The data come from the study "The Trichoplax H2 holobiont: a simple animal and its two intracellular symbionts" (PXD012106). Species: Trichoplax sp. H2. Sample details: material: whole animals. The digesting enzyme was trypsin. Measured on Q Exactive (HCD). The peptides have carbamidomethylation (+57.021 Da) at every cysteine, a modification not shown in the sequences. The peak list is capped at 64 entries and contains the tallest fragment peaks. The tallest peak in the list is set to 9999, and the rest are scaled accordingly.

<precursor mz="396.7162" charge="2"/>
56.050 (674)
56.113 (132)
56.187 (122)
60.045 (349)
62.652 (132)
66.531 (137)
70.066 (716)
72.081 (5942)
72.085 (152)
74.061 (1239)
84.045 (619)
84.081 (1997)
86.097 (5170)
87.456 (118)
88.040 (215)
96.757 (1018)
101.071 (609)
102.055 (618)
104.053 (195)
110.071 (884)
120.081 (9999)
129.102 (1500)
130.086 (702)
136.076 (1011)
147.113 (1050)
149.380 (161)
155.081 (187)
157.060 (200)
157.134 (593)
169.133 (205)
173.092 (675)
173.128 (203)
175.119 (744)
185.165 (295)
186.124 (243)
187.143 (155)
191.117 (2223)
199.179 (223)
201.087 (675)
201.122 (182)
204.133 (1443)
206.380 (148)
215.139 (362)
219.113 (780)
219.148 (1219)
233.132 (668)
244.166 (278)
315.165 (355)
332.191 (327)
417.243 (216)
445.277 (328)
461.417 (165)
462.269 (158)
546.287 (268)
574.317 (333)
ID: FAELQGK [98%]
PTMs: none; Theoretical neutral mass: 791.4178 Da; Observed mass: 791.418 Da; Order not shown by the fragments: F1-A2
Annotation:
| m/z | ion |
|---|---|
| 84.045 | Imm-E-H2O |
| 84.081 | Imm-K-NH3 |
| 86.097 | Imm-L/I |
| 101.071 | Imm-Q |
| 102.055 | Imm-E |
| 120.081 | Imm-F |
| 129.102 | y1-H2O |
| 130.086 | y1-NH3 |
| 147.113 | y1 |
| 173.092 | internal AE-CO |
| 186.124 | y2-H2O |
| 191.117 | a2 |
| 201.087 | internal AE |
| 204.133 | y2 |
| 219.113 | b2 |
| 315.165 | y3-NH3 |
| 332.191 | y3 |
| 445.277 | y4 |
| 574.317 | y5 |